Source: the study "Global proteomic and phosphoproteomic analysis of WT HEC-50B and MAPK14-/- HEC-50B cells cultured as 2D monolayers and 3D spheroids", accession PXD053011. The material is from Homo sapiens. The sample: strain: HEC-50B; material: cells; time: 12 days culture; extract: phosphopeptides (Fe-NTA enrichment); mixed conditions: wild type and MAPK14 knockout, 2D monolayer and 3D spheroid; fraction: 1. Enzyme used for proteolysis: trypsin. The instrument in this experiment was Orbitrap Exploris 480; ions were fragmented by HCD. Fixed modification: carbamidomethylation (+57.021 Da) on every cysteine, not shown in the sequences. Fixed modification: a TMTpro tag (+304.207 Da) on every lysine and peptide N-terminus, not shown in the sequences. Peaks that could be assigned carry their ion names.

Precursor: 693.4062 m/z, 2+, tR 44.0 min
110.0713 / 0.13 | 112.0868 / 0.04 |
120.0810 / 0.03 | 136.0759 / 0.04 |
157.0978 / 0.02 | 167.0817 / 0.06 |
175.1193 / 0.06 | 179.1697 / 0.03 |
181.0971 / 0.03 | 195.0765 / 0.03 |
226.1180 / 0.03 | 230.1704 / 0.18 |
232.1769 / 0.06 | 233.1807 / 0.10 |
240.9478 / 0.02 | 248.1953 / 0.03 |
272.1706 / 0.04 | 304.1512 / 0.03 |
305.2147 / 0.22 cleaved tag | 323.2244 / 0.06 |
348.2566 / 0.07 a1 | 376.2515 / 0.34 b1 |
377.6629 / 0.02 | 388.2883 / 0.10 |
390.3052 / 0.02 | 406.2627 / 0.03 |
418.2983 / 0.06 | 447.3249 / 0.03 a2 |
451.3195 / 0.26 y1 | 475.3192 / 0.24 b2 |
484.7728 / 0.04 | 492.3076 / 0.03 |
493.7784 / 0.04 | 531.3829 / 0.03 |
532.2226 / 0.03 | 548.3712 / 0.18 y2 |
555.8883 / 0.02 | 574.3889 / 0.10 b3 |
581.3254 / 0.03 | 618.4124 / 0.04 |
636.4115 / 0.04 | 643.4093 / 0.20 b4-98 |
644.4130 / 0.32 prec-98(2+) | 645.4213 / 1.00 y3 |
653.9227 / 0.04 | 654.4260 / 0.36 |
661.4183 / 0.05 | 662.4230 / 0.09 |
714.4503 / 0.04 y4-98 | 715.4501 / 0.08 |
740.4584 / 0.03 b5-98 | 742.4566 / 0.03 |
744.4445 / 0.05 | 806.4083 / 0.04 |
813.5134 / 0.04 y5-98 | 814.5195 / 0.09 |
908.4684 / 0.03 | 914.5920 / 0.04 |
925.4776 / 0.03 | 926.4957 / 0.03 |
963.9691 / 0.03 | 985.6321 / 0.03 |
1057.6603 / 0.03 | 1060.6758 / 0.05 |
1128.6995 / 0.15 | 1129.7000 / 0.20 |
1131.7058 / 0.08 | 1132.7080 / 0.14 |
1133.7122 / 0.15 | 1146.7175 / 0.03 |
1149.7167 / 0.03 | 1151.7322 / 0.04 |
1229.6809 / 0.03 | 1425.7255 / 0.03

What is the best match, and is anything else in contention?
AVVS(ph)PPK
Estimated probability: 95%

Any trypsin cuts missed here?
None.